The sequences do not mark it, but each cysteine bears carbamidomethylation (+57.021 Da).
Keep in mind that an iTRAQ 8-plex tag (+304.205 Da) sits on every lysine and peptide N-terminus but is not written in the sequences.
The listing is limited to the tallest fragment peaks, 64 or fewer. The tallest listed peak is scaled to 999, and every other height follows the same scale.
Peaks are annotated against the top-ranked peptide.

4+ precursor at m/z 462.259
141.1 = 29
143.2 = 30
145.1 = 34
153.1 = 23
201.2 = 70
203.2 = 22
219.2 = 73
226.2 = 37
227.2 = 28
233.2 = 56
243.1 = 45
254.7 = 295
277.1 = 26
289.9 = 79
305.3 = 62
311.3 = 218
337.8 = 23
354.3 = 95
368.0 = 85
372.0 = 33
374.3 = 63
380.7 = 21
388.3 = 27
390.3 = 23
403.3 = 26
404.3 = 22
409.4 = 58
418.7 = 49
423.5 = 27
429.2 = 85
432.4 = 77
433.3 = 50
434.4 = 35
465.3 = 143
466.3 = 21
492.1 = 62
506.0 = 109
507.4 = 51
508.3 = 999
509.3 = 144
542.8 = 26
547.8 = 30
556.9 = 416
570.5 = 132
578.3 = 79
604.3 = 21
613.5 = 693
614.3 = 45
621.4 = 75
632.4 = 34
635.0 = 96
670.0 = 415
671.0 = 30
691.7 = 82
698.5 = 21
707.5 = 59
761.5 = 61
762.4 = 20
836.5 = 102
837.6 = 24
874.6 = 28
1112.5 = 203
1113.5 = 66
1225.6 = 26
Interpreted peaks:
* 226.2 = y1++
* 254.7 = y2++
* 311.3 = y3++
* 354.3 = b3++
* 368.0 = y4++
* 432.4 = y5++
* 465.3 = b1
* 466.3 = b1 iso1
* 506.0 = y6++
* 508.3 = y2
* 509.3 = y2 iso1
* 547.8 = b6-H2O++
* 556.9 = b6++
* 570.5 = y7++
* 578.3 = b2
* 613.5 = b7++
* 621.4 = y3
* 635.0 = y8++
* 670.0 = b8++
* 691.7 = y9++
* 698.5 = b9++
* 707.5 = b3
* 836.5 = b4
* 837.6 = b4 iso1
* 1112.5 = b6
* 1113.5 = b6 iso1
* 1225.6 = b7
Possible peptides:
1. CLEEFELLGK: 99%
Modifications: only the fixed ones
Theoretical neutral mass: 1845.0167 Da
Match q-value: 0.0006
Protein: Eukaryotic translation initiation factor 3 subunit C (Eif3c, B5DFC8)
Position in protein: 79-88
Observed mass: 1845.007 Da

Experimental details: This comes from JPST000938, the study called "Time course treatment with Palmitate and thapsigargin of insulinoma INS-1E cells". The analysed material came from Rattus rattus. The sample: material: INS-1E insulinoma cells; strain: INS-1E. Digest: trypsin. The instrument was LTQ Orbitrap Velos, and the fragmentation method was CID. The fragment scans are low resolution (about ±0.5 m/z).